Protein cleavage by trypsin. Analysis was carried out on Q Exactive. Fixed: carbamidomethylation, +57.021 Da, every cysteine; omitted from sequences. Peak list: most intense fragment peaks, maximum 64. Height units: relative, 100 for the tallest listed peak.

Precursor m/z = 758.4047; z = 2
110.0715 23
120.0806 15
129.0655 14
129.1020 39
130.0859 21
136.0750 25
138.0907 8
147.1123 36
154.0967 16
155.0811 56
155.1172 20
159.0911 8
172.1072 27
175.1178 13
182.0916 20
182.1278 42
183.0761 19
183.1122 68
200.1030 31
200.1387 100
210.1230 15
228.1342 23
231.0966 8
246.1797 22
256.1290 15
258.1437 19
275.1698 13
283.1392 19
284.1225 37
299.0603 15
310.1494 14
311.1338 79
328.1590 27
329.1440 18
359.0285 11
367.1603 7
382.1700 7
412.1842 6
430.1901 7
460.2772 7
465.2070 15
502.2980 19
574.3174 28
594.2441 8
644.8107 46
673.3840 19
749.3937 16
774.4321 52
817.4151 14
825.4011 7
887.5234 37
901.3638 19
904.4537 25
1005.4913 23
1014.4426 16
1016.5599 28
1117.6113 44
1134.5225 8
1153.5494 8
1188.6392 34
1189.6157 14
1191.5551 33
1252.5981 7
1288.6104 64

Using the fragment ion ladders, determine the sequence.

The precursor, m/z 758.4047 with charge state 2+, has neutral mass 1514.795 Da.

y ladder as read from the C-terminus, with water plus a proton (19.018) as the base:
y1 147.1123: +128.0945 = K
y2 246.1797: +99.0674 = V
y4 460.2772: +214.0975 = a gap that may be D + V (this step gives no order)
y5 574.3174: +114.0402 = N
y6 673.3840: +99.0666 = V
y7 774.4321: +101.0481 = T
y8 887.5234: +113.0913 = L/I
y9 1016.5599: +129.0365 = E
y10 1117.6113: +101.0514 = T
y11 1188.6392: +71.0279 = A
From the last y ion to the whole peptide (MH+): 327.16 = a stretch that the mass alone does not identify

For the b series, read from the N-terminus and start from a proton (1.007):
b2 200.1030: +199.0957 = a gap that may be A + Q (this step gives no order)
b3 328.1590: +128.0560 = Q

That gives (199.0957 Da)QATELTVN(214.0975 Da)VK; these steps do not settle the rest. Read L as L or I.

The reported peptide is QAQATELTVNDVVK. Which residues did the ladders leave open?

199.0957 Da is QA, whose residues add up to 199.096.
214.0975 Da is DV, whose residues add up to 214.095.
Its calculated mass is 1514.794 Da, and the precursor gives 1514.795.

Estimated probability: 99%
Matched peaks:
129.1020 → y1-H2O
130.0859 → y1-NH3
147.1123 → y1
172.1072 → a2
182.0916 → b2-H2O
183.0761 → b2-NH3
200.1030 → b2
246.1797 → y2
310.1494 → b3-H2O
311.1338 → b3-NH3
328.1590 → b3
329.1440 → int(VND)
382.1700 → b4-NH3
430.1901 → int(QATE)
460.2772 → y4
574.3174 → y5
673.3840 → y6
749.3937 → parent-H2O^2
774.4321 → y7
825.4011 → b8-H2O
887.5234 → y8
1016.5599 → y9
1117.6113 → y10
1153.5494 → b11-H2O
1188.6392 → y11
1252.5981 → b12-H2O